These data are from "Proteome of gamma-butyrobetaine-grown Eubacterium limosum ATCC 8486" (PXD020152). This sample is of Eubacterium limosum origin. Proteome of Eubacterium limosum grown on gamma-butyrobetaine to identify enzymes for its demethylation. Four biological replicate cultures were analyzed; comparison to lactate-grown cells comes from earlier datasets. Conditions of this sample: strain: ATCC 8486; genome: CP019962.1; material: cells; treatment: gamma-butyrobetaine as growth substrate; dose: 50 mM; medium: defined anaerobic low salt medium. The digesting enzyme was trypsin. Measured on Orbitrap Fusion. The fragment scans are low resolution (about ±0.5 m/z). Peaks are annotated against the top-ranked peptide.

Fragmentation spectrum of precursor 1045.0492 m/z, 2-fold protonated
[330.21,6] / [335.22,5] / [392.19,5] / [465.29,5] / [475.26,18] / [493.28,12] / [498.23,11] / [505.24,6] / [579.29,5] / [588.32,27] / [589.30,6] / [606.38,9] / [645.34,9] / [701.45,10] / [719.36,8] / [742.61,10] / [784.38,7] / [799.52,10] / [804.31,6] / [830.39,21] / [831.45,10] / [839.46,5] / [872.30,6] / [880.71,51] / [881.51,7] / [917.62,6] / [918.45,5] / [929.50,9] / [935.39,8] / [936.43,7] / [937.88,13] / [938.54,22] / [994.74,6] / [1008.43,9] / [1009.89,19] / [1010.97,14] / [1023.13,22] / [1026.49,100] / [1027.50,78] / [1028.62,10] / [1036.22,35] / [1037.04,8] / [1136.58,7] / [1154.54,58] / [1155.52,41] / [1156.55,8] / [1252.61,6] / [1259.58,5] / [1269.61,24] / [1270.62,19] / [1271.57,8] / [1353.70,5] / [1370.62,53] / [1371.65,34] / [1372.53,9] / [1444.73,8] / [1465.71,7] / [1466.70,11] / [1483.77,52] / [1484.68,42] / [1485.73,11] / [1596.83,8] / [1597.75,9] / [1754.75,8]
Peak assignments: y9 = 1026.49 | y9 M+1 = 1027.50 | y10 = 1154.54 | y12 = 1370.62 | y13 = 1483.77 | y15(2+) = 880.71 | y13 M+1 = 1484.68 | y10 M+1 = 1155.52 | precursor-18(2+) = 1036.22 | y12 M+1 = 1371.65 | b5-18 = 588.32 | y11 = 1269.61 | y7 = 830.39 | y11 M+1 = 1270.62 | b4-18 = 475.26 | y16(2+) = 937.88 | b4 = 493.28 | y13-17 = 1466.70 | y4 = 498.23 | y13(2+) = 742.61 | y7 M+1 = 831.45 | b6-18 = 701.45 | y9-18 = 1008.43 | y8 = 929.50 | y5 = 645.34 | b5 = 606.38 | y14 M+1 = 1597.75 | b8 = 935.39 | b13 = 1444.73 | y14 = 1596.83 | b6 = 719.36 | b15 = 1754.75 | y13-18 = 1465.71 | y10-18 = 1136.58 | b3 = 330.21 | y11-17 = 1252.61 | y17(2+) = 994.74 | b8-18 = 917.62 | y3 = 335.22 | b11 = 1259.58 | y12-17 = 1353.70 | a4 = 465.29
Putative peptide: TIDYILTDKPVGQFYTSK
Posterior probability: 0.99
Modified residues: none | Formula: C97H149N21O30 | Calculated mass: 2088.0779 Da | Mass error: +2.8 ppm | Share of listed intensity explained: 81% | Backbone bonds with an ion: 14 of 17 | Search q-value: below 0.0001 | Protein match: Basic amino acid ABC transporter substrate-binding protein (B2M23_17540, A0AAC9W4E4) | Position in protein: 188-205 | Organism: Eubacterium limosum